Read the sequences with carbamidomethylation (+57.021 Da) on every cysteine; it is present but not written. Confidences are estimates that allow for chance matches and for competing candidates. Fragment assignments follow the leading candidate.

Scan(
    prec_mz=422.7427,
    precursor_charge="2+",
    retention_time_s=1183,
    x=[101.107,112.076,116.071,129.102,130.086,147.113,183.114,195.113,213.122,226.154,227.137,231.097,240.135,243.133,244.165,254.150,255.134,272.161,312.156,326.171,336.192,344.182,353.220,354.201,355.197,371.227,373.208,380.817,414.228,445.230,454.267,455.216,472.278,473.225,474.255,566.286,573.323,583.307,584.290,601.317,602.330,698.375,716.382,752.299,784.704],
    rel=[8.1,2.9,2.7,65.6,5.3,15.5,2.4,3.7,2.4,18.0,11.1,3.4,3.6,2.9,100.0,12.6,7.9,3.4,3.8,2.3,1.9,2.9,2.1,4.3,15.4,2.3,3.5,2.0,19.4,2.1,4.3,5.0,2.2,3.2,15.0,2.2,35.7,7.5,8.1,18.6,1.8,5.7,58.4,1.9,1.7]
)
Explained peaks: 147.113 -> y1 | 244.165 -> y2 | 373.208 -> y3 | 474.255 -> y4 | 573.323 -> y5 | 716.382 -> y6 | 272.161 -> b2 | 371.227 -> b3 | 472.278 -> b4 | 601.317 -> b5 | 698.375 -> b6 | 129.102 -> y1-H2O | 130.086 -> y1-NH3 | 226.154 -> y2-H2O | 227.137 -> y2-NH3 | 355.197 -> y3-H2O | 254.150 -> b2-H2O | 255.134 -> b2-NH3 | 353.220 -> b3-H2O | 354.201 -> b3-NH3 | 454.267 -> b4-H2O | 583.307 -> b5-H2O | 584.290 -> b5-NH3 | 101.107 -> a1 | 414.228 -> precursor-NH3++ | 231.097 -> int(TE) | 243.133 -> int(E[Methyl]V) | 326.171 -> int(E[Methyl]VT-H2O) | 344.182 -> int(E[Methyl]VT) | 473.225 -> int(E[Methyl]VTE)
Shortlist:
1. KE[Methyl]VTEPK, 0.90
Molecular formula: C37H65N9O13 | Intensity explained: 92% | Cleavages seen: 6 of 6 | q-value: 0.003 | Observed mass: 843.471 Da

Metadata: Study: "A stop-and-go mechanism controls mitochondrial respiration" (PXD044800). The sample derives from Saccharomyces cerevisiae. Sample details: material: mitochondria. The proteins had been digested by trypsin. Instrument = Orbitrap Exploris 480.